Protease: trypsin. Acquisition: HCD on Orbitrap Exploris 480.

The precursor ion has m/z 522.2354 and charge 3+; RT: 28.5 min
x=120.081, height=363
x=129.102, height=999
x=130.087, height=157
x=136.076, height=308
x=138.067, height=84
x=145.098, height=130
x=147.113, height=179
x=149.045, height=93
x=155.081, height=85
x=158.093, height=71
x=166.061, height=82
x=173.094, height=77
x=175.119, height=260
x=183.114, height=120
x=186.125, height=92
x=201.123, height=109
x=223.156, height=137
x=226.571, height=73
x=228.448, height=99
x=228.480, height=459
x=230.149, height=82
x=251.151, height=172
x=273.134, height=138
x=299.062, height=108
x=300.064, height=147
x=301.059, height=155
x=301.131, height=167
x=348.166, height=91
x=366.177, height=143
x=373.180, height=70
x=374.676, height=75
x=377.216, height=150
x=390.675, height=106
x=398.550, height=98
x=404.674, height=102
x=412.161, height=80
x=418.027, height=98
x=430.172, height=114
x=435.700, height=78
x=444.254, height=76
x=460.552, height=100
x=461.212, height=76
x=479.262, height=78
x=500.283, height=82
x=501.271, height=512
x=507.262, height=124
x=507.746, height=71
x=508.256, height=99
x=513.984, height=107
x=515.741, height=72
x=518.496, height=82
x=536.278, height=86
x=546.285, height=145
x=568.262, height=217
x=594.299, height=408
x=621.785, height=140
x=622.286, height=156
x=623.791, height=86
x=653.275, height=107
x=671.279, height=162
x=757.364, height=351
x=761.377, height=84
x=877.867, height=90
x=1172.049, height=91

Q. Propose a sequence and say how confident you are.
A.
1. HYEPGSHYSGFAGR: firm, 99%

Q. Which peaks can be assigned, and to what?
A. 175.12 (y1 +R); 507.26 (y5); 594.30 (y6 +S); 757.36 (y7 +Y); 568.26 (y11²⁺); 301.13 (b2 +HY); 430.17 (b3 +E); 671.28 (b6 +PGS); 404.67 (b7²⁺ +H); 158.09 (y1-NH3); 623.79 (y12-H2O²⁺); 412.16 (b3-H2O); 653.28 (b6-H2O); 273.13 (a2); 120.08 (imm(F)); 136.08 (imm(Y))

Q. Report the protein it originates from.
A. Neuferricin (CYB5D2, Q8WUJ1), residues 72 to 85.

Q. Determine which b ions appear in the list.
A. b2, b3, b6 and b7.

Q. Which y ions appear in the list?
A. y1, y5, y6, y7 and y11.